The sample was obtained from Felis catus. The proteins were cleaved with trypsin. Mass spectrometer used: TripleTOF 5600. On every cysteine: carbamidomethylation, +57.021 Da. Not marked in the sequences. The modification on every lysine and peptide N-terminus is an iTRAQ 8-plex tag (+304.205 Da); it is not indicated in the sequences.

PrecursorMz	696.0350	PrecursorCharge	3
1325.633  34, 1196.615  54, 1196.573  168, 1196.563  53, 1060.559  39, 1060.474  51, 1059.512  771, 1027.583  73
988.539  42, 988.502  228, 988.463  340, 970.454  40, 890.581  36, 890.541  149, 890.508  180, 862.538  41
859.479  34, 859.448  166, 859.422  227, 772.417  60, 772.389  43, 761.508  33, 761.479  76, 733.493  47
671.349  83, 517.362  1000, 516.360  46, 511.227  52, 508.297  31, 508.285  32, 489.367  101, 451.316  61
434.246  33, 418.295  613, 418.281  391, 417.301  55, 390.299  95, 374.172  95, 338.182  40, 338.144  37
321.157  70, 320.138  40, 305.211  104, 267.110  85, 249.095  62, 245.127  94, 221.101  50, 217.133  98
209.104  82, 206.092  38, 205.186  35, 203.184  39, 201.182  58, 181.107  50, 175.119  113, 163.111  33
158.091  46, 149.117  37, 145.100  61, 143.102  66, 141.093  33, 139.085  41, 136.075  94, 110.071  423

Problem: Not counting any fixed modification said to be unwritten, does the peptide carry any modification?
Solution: No, there is none to report.

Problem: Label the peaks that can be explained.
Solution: 110.071 [imm. H] | 136.075 [imm. Y] | 158.091 [y1-NH3] | 175.119 [y1] | 181.107 [HA-CO internal] | 209.104 [HA internal] | 217.133 [PF-CO internal] | 245.127 [PF internal] | 249.095 [EH-H2O internal] | 267.110 [EH internal] | 305.211 [cleaved tag] | 321.157 [y2-NH3] | 338.144 [EHA internal] | 338.182 [y2] | 374.172 [PFE internal] | 390.299 [a1] | 418.295 [b1] | 434.246 [y3-NH3] | 489.367 [a2] | 508.285 [y4] | 511.227 [PFEH internal] | 517.362 [b2] | 671.349 [y5] | 733.493 [a4] | 761.479 [b4] | 772.389 [y6] | 859.422 [y7] | 890.541 [b5] | 970.454 [y8-H2O] | 988.463 [y8] | 1027.583 [b6] | 1059.512 [y9] | 1196.573 [y10] | 1325.633 [y11]

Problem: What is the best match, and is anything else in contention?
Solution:
1) LVPFEHAESTYGLYR | near certain, 99%